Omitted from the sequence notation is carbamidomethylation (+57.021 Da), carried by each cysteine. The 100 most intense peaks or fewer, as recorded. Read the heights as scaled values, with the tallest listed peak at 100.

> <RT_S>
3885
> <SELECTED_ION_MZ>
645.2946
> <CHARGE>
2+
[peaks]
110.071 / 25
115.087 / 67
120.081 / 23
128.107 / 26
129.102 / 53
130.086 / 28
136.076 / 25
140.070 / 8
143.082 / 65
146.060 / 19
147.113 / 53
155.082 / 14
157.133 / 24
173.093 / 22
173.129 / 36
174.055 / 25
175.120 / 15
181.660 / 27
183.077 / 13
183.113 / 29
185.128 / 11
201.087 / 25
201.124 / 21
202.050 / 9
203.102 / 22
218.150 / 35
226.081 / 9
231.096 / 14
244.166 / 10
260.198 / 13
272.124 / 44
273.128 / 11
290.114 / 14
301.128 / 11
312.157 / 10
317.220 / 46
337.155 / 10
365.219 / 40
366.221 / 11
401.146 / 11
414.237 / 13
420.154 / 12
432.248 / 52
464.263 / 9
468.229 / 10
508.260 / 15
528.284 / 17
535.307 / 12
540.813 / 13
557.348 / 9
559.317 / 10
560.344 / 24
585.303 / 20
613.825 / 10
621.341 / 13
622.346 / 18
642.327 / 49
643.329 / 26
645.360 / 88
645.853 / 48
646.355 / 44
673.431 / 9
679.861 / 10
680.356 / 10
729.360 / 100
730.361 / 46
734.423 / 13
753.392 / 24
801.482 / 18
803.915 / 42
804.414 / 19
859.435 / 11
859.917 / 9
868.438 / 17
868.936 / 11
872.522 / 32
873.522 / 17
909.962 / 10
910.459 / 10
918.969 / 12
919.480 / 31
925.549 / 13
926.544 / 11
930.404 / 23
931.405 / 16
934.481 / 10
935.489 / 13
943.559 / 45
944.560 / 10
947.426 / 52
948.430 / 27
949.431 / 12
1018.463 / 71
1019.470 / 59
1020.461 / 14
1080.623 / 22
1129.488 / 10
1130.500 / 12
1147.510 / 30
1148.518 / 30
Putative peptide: AAEAW[+31.9898]SGGYFAK
Confidence in the match: strong
Calculated monoisotopic mass: 1288.5724 Da; Precursor mass error: +1.7 ppm; Organism: Mycobacterium tuberculosis; Order not shown by the fragments: none
Annotated peaks: 115.087 a2+, 120.081 imm(F), 129.102 y1-H2O+, 130.086 y1-NH3+, 136.076 imm(Y), 143.082 b2+, 147.113 y1+, 201.124 y2-NH3+, 218.150 y2+, 272.124 b3+, 273.128 b3+ M+1, 365.219 y3+, 366.221 y3+ M+1, 420.154 int. W[+31.9898]SGG, 528.284 y4+, 585.303 y5+, 642.327 y6+, 643.329 y6+ M+1, 729.360 y7+, 730.361 y7+ M+1, 930.404 y8-NH3+, 931.405 y8-NH3+ M+1, 947.426 y8+, 948.430 y8+ M+1, 949.431 y8+ M+2, 1018.463 y9+, 1019.470 y9+ M+1, 1129.488 y10-H2O+, 1130.500 y10-H2O+ M+1, 1147.510 y10+, 1148.518 y10+ M+1

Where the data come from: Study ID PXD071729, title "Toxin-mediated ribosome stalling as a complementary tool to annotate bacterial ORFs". Sample species: Mycobacterium tuberculosis H37Rv. Enzyme: trypsin. Spectrometer: Orbitrap Eclipse.